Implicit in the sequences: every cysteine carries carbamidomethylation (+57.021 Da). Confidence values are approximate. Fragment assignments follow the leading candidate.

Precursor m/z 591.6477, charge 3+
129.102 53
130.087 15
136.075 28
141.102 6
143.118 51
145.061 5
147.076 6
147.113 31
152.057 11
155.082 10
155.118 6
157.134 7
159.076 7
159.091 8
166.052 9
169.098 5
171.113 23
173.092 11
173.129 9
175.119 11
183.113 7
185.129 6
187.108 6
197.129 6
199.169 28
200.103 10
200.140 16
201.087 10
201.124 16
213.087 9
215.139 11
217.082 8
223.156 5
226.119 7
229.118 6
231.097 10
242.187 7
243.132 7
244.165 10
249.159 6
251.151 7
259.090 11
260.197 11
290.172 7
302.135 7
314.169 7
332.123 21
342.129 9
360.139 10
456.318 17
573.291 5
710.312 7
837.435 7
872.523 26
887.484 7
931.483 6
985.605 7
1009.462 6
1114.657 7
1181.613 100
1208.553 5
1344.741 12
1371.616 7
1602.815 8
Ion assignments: 147.113 y1 +K; 456.318 y4 +PLV; 872.523 y8; 985.605 y9 +I; 1114.657 y10 +E; 1344.741 y12 +TE; 1602.815 y14 +EE; 837.435 y15^2 +A; 171.113 b2 +VA; 129.102 y1-H2O; 130.087 y1-NH3; 143.118 a2; 342.129 int EET-H2O; 360.139 int EET
Shortlist:
  VAEETEEISSNKPLVK - 0.98
PTMs: none | Elemental formula: C76H129N19O29 | Monoisotopic mass: 1771.9204 Da | Cleavages seen: 8 of 15 | Protein: Craniofacial development protein 1 (Cfdp1, O88271) | Residues: 131-146 | Protein's organism: Mus musculus | Precursor neutral mass: 1771.921 Da

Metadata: Sampled organism(s): Mus musculus. The protein sample was treated with trypsin for digestion. Spectra were acquired on timsTOF. Fragment m/z values are singly charged equivalents where a charge could be assigned, and as recorded otherwise.